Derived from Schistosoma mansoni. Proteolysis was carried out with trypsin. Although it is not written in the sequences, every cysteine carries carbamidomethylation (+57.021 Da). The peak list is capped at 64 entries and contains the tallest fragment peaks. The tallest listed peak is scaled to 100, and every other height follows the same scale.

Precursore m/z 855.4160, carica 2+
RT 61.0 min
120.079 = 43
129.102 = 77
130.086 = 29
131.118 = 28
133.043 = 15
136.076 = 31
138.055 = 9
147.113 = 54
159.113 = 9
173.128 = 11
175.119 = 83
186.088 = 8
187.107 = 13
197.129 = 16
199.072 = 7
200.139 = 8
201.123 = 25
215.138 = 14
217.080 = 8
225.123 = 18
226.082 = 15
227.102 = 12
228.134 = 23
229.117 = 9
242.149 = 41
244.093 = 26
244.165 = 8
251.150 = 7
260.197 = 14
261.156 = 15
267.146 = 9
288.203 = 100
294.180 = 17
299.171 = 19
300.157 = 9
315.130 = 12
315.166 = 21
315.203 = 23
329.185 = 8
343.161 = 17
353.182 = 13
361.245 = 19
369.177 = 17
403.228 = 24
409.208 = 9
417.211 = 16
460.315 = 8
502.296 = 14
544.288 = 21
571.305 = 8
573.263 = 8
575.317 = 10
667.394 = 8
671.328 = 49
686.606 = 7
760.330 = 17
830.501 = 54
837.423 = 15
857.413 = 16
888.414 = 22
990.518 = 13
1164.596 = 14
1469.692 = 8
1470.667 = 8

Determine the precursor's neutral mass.
1708.817 Da, i.e. (m/z − 1.00728) × 2.

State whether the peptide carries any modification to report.
The answer is no.

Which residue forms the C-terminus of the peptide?
Lysine (K).

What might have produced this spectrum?
LQGSCSSCPSSVVTLK
Estimated confidence: 99%

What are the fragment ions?
129.102 y1-H2O, 830.501 y8, 147.113 y1, 242.149 b2, 130.086 y1-NH3, 361.245 y3, 299.171 b3, 225.123 b2-NH3, 369.177 b4-NH3, 133.043 immonium C(cam), 1164.596 y11, 260.197 y2, 990.518 y9, 460.315 y4, 571.305 int PSSVVT

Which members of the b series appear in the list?
b2 and b3.

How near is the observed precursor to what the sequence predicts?
Against the calculated m/z of 855.4135, the error is +2.9 ppm.

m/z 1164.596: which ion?
What appears at m/z 1164.596 is y11, namely the last 11 residues (SSCPSSVVTLK), charge 1+.

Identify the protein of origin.
NFU1 iron-sulfur cluster scaffold homolog, mitochondrial (A0A3Q0KTK2), residues 171 to 186.